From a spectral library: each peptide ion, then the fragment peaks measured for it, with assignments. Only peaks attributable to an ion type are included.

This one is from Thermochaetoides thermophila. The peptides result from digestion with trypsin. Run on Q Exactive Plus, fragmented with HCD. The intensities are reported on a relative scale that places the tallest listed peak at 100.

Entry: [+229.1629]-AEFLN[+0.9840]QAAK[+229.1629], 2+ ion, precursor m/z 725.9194
230.169:63 tag ion / 273.212:7 a1 / 301.206:16 b1 / 376.274:29 y1 / 402.254:6 a2
430.248:25 b2 / 447.312:21 y2 / 518.348:21 y3 / 549.320:10 a3 / 577.317:29 b3
628.395:5 y4-H2O / 629.380:14 y4-NH3 / 646.407:81 y4 / 662.405:8 a4 / 672.391:3 b4-H2O
690.400:29 b4 / 716.914:9 parent-H2O^2 / 717.411:9 parent-H2O^2 13C / 744.403:5 y5-NH3 / 761.435:43 y5
805.427:100 b5 / 874.517:16 y6 / 933.487:13 b6 / 1004.519:9 b7 / 1021.586:16 y7
1047.557:3 a8 / 1075.555:8 b8 / 1150.628:10 y8
Probability: 99%